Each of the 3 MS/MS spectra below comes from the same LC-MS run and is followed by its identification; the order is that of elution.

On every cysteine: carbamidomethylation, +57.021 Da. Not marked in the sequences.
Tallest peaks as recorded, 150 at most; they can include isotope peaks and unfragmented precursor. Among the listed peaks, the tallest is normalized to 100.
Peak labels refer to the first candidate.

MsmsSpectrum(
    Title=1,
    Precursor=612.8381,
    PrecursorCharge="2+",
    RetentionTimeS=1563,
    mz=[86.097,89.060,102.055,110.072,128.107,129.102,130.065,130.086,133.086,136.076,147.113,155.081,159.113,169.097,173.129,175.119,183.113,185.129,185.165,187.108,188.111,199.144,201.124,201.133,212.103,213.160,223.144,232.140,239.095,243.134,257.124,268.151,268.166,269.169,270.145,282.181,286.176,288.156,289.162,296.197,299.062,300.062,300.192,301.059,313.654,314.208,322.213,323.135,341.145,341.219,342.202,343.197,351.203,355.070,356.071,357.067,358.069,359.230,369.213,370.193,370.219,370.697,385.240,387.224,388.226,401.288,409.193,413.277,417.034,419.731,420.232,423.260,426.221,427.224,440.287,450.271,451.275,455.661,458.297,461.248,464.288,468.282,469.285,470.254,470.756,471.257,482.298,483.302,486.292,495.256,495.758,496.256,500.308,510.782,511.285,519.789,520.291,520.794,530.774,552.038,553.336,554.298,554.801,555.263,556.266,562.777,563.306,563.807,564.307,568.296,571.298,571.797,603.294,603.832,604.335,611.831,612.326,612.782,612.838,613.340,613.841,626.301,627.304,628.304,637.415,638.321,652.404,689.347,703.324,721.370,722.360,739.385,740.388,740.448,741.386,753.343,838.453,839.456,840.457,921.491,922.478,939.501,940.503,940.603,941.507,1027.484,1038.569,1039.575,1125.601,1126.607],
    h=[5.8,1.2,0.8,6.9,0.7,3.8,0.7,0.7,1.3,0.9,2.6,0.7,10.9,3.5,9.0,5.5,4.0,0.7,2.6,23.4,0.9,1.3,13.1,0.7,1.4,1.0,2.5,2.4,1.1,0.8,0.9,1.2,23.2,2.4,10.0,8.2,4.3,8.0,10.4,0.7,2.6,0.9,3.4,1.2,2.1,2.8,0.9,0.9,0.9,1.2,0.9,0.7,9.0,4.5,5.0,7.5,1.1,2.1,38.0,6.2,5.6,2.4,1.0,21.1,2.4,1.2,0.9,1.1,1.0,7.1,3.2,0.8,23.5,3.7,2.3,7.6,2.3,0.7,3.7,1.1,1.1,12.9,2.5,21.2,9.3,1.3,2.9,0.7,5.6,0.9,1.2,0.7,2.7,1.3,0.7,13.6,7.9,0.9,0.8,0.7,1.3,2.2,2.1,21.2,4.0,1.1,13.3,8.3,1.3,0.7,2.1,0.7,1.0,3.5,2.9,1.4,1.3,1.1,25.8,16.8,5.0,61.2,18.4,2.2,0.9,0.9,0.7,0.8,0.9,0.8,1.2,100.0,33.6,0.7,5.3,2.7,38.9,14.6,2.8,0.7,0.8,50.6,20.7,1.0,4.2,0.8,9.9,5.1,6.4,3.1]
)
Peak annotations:
739.39,y7
626.30,y6
939.50,y9
838.45,y8
369.21,b4-H2O
740.39,y7 13C
612.84,precursor^2+
426.22,y4
187.11,b2
268.17,b3-H2O
555.26,y5
470.25,y9^2+
387.22,b4
940.50,y9 13C
627.30,y6 13C
613.34,precursor^2+ 13C
839.46,y8 13C
519.79,y10^2+
563.31,y11^2+
201.12,int. VT
468.28,b5-H2O
159.11,a2
289.16,y3
270.15,int. SVT-H2O
1038.57,y10
470.76,y9^2+ 13C
173.13,int. VT-CO
563.81,y11^2+ 13C
282.18,int. VTV-H2O
288.16,int. SVT
520.29,y10^2+ 13C
419.73,y8^2+
110.07,imm(H)
1125.60,y11
370.19,y7^2+
86.10,imm(L/I)
486.29,b5
370.22,b4-H2O 13C
175.12,y1
741.39,y7 13C2
1039.58,y10 13C
613.84,precursor^2+ 13C2
286.18,b3
941.51,y9 13C2
183.11,int. VT-H2O
556.27,y5 13C
458.30,a5
427.22,y4 13C
169.10,b2-H2O
603.83,precursor-H2O^2+
300.19,int. VTV
420.23,y8^2+ 13C
1126.61,y11 13C
604.34,precursor-H2O^2+ 13C
314.21,int. TVI
840.46,y8 13C2
185.17,int. VI-CO
469.29,b5-H2O 13C
269.17,b3-H2O 13C
370.70,y7^2+ 13C
388.23,b4 13C
232.14,y2
554.30,y11-H2O^2+
628.30,y6 13C2
359.23,a4
554.80,y11-H2O^2+ 13C
313.65,y6^2+
564.31,y11^2+ 13C2
471.26,y9^2+ 13C2
510.78,y10-H2O^2+
722.36,y7-NH3
461.25,y9-H2O^2+
413.28,int. VTVI
213.16,int. VI
409.19,y4-NH3
520.79,y10^2+ 13C2
188.11,b2 13C
102.06,imm(E)
721.37,y7-H2O
922.48,y9-NH3
511.29,y10-H2O^2+ 13C
921.49,y9-H2O
296.20,int. TVI-H2O
185.13,int. IA
652.40,b7-H2O
Top hit: VSVTVIAEHGGR 99%

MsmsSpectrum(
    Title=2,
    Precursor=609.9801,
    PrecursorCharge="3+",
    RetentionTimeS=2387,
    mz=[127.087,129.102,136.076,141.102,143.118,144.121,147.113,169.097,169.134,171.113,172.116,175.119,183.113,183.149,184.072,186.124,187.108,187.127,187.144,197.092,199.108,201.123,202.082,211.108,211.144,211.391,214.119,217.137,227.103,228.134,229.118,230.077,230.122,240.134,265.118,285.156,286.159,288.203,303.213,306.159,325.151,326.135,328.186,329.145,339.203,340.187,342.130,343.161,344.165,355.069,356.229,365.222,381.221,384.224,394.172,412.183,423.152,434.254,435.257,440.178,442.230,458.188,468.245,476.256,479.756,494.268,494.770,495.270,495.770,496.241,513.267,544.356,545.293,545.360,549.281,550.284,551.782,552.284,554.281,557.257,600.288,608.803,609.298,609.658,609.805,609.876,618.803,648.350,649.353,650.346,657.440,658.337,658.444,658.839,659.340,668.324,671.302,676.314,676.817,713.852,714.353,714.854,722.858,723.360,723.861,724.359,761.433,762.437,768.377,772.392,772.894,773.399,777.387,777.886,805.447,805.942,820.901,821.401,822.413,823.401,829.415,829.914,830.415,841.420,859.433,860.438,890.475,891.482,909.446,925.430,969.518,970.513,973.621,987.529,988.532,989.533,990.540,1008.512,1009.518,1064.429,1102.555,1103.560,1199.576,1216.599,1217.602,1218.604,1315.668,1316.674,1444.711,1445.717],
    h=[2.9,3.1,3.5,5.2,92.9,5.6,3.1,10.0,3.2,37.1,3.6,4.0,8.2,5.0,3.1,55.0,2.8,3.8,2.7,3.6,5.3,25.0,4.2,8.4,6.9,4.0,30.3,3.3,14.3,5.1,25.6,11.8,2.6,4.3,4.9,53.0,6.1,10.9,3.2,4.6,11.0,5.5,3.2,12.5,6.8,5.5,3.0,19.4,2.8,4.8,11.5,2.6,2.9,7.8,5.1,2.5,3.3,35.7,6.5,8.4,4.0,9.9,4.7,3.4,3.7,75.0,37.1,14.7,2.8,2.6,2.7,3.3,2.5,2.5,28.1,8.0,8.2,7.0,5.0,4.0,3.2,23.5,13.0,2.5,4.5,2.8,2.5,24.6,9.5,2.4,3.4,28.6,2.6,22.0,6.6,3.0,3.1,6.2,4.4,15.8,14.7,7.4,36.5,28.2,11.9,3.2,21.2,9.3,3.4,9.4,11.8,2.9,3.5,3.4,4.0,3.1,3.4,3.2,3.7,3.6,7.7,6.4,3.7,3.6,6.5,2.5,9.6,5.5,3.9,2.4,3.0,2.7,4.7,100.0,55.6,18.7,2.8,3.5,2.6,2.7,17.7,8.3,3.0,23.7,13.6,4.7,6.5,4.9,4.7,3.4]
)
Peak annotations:
987.53,y8
143.12,a2
494.27,y8^2+
988.53,y8 13C
186.12,int. NV-CO
285.16,b3
494.77,y8^2+ 13C
171.11,b2
722.86,y12^2+
434.25,y3
214.12,int. NV
658.34,y11^2+
723.36,y12^2+ 13C
549.28,y4
229.12,int. VE
201.12,int. VE-CO
648.35,y5
1216.60,y10
658.84,y11^2+ 13C
761.43,y6
343.16,int. NVE
989.53,y8 13C2
1102.56,y9
713.85,y12-H2O^2+
714.35,y12-H2O^2+ 13C
495.27,y8^2+ 13C2
227.10,int. PE
1217.60,y10 13C
329.15,int. VND
723.86,y12^2+ 13C2
230.08,int. ND
772.89,y13^2+ 13C
356.23,a4
325.15,int. NVE-H2O
458.19,int. EVND
890.48,y7
649.35,y5 13C
772.39,y13^2+
762.44,y6 13C
211.11,int. VE-H2O
1103.56,y9 13C
551.78,y9^2+
550.28,y4 13C
384.22,b4
829.42,y14^2+
714.85,y12-H2O^2+ 13C2
552.28,y9^2+ 13C
659.34,y11^2+ 13C2
435.26,y3 13C
1315.67,y11
829.91,y14^2+ 13C
286.16,b3 13C
144.12,a2 13C
340.19,int. PEL
891.48,y7 13C
199.11,int. PE-CO
228.13,int. LN
554.28,int. PELVD
1316.67,y11 13C
1444.71,y12
1218.60,y10 13C2
202.08,int. ND-CO
442.23,int. NVEV
187.13,int. NV-CO 13C
830.42,y14^2+ 13C2
823.40,b8-H2O
172.12,b2 13C
820.90,y14-NH3^2+
1445.72,y12 13C
600.29,y10-NH3^2+
821.40,y14-NH3^2+ 13C
724.36,y12^2+ 13C3
303.21,y2
328.19,int. VEV
129.10,y1-H2O
147.11,y1
1199.58,y10-NH3
969.52,y8-H2O
342.13,int. DPE
381.22,y6^2+
773.40,y13^2+ 13C2
344.17,int. NVE 13C
495.77,y8^2+ 13C3
990.54,y8 13C3
970.51,y8-H2O 13C
513.27,b5
496.24,b5-NH3
230.12,int. VE 13C
Top hit: GLNVEVNDPELVDMRK 99%

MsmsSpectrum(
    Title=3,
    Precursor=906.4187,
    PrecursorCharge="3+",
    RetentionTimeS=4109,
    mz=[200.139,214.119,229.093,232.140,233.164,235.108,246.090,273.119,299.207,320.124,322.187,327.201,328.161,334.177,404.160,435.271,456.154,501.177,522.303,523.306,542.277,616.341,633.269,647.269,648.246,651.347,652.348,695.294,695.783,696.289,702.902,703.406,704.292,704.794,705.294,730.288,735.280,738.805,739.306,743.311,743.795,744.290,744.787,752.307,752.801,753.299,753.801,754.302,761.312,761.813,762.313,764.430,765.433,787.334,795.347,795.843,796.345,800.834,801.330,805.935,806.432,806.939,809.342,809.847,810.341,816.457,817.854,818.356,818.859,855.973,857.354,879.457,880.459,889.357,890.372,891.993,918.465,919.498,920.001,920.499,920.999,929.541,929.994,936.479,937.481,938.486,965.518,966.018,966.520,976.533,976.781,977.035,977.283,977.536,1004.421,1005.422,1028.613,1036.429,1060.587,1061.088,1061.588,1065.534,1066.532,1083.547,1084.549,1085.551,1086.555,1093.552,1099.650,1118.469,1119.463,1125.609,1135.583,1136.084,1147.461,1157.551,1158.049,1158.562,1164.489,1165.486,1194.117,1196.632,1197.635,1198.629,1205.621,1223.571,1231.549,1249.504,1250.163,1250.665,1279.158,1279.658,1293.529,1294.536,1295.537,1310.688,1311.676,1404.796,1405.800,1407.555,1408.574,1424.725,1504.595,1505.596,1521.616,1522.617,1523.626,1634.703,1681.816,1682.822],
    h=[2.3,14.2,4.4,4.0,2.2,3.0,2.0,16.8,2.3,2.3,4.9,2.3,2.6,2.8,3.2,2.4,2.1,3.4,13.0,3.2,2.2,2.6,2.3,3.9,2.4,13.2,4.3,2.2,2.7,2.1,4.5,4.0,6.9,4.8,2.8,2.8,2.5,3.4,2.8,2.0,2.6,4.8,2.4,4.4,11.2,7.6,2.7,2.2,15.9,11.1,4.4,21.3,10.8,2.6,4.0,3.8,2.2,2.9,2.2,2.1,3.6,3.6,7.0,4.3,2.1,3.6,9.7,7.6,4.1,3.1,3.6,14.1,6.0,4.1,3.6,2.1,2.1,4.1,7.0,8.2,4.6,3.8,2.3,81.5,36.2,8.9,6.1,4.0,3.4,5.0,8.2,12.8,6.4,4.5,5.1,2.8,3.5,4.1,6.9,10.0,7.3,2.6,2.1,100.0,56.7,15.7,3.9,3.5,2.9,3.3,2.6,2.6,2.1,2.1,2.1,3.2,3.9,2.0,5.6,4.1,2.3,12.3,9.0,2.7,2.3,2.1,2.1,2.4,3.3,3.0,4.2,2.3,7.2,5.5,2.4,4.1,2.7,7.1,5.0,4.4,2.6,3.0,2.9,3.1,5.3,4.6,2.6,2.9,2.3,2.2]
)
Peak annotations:
1083.55,y9
936.48,y8
1084.55,y9 13C
937.48,y8 13C
764.43,y6
273.12,b3
761.31,b14^2+
1085.55,y9 13C2
879.46,y7
651.35,y5
522.30,y4
1196.63,y10
752.80,b14-NH3^2+
761.81,b14^2+ 13C
765.43,y6 13C
817.85,b15^2+
1197.64,y10 13C
938.49,y8 13C2
753.30,b14-NH3^2+ 13C
818.36,b15^2+ 13C
1293.53,b12
809.34,b15-NH3^2+
704.29,b13^2+
880.46,y7 13C
1164.49,b11
1294.54,b12 13C
1521.62,b14
322.19,y2
704.79,b13^2+ 13C
1522.62,b14 13C
762.31,b14^2+ 13C2
229.09,int. NN
752.31,b7
652.35,y5 13C
809.85,b15-NH3^2+ 13C
1036.43,b9
818.86,b15^2+ 13C2
889.36,b8
1165.49,b11 13C
647.27,b12^2+
1086.56,y9 13C3
1158.05,y20^2+ 13C
501.18,b5-NH3
523.31,y4 13C
1157.55,y20^2+
404.16,b4
1505.60,b14-NH3 13C
1424.73,y12
235.11,int. FS
1634.70,b15
1504.60,b14-NH3
705.29,b13^2+ 13C2
695.78,b13-NH3^2+
1198.63,y10 13C2
753.80,b14-NH3^2+ 13C2
1065.53,y9-H2O
1523.63,b14 13C2
735.28,b7-NH3
648.25,b6-NH3
1295.54,b12 13C2
435.27,y3
320.12,int. FGD
1681.82,y15
1682.82,y15 13C
754.30,b14-NH3^2+ 13C3
542.28,y9^2+
918.47,y8-H2O
1147.46,b11-NH3
810.34,b15-NH3^2+ 13C2
696.29,b13-NH3^2+ 13C
1066.53,y9-H2O 13C
246.09,int. NM
Top hit: TGNMNFSHFGAENNLFGDLESLFR 99%

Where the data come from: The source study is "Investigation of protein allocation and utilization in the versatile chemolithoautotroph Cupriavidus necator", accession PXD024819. Sampled organism(s): Cupriavidus necator H16. Sample conditions: strain: H16 (DSM 428); genome: GCA_000009285.2; material: whole cells; setting: chemostat steady state; medium: minimal medium, ammonium limitation (fructose carbon source); dilution rate: 0.20 per hour. Proteolysis: trypsin. These are HCD spectra acquired on Q Exactive HF.